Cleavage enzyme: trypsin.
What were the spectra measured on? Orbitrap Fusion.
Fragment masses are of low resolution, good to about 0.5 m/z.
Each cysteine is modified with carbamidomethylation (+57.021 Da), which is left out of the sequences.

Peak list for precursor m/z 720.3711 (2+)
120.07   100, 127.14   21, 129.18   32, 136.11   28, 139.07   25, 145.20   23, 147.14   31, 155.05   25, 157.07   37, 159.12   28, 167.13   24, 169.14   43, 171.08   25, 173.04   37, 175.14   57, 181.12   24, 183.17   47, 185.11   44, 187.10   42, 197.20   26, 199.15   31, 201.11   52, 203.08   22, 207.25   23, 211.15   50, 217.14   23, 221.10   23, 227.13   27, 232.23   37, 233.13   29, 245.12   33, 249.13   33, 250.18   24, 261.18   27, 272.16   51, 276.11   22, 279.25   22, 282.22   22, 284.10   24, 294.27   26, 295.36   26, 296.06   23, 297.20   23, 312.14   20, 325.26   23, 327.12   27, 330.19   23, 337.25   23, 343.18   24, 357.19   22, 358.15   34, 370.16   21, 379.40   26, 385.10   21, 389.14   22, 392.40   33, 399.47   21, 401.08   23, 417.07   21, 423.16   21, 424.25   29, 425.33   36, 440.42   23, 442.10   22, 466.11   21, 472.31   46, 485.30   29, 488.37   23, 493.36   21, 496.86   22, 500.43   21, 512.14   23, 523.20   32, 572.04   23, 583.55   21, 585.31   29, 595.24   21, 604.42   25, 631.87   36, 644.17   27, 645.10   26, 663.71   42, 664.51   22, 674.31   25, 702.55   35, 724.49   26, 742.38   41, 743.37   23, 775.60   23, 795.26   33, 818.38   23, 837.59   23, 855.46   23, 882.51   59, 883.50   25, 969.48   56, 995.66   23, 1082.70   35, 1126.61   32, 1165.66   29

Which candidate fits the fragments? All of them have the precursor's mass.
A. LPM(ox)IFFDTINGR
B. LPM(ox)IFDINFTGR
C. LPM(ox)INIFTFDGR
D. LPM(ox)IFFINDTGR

LPM(ox)INIFTFDGR, listed as C. For the b and y ions, the match counts are 8 for A, 8 for B, 12 for C and 8 for D.

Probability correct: 99%
Assigned peaks: {"immonium F": 120.07, "y_1-H2O": 157.07, "y_1": 175.14, "a_2": 183.17, "b_2": 211.15, "y_2": 232.23, "a_3 or y_3-NH3": 330.19, "b_3": 358.15, "y_8++": 485.30, "b_5": 585.31, "y_5": 595.24, "y_6": 742.38, "y_6 isotope": 743.37, "y_7": 855.46, "y_8": 969.48, "y_9": 1082.70}